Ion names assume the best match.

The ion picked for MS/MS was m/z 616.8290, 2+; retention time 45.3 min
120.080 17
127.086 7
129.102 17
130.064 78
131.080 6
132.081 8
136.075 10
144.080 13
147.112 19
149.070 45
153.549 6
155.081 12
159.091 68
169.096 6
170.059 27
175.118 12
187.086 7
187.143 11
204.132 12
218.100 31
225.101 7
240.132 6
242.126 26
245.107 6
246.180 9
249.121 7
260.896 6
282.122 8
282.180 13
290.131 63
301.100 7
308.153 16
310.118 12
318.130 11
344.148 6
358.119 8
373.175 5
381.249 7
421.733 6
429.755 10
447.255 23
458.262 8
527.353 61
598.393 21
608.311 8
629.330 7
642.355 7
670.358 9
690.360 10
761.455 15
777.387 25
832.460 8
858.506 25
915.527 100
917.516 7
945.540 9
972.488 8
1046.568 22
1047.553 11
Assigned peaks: y1+ +K 147.112; y2+ +V 246.180; y5+ +PAI 527.353; y6+ +A 598.393; y7+ +Y 761.455; y8+ +P 858.506; y8++ 429.755; y9+ +G 915.527; y9++ 458.262; y10+ +M 1046.568; b2+ +WM 318.130; y1-H2O+ 129.102; a2+ 290.131; precursor-NH3++ 608.311; internal-GP-CO 127.086; internal-GP 155.081; internal-AP 169.096; internal-APA 240.132; internal-PAI 282.180; internal-PAIV 381.249; immonium Y 136.075; immonium W 159.091
Proposed sequence: WMGPYAPAIVK [firm]
Mods: none | Theoretical neutral mass: 1231.6424 Da | Precursor error: +0.9 ppm | Bond coverage: 8 of 10 | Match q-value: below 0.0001 | Protein: Abhydrolase domain-containing protein lid-1 (lid-1, O02218) | Position in protein: 212-222 | Species: Caenorhabditis elegans | Precursor neutral mass: 1231.643 Da | Residues whose order the peaks leave open: P7-I9

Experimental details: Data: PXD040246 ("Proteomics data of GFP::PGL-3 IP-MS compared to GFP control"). Taxonomy: Caenorhabditis elegans. Conditions of this sample: material: embryos; treatment: heat stress (26 °C); extract: GFP-Trap immunoprecipitation. Digestion: trypsin. MS2 spectra: HCD, acquired on Orbitrap Exploris 480.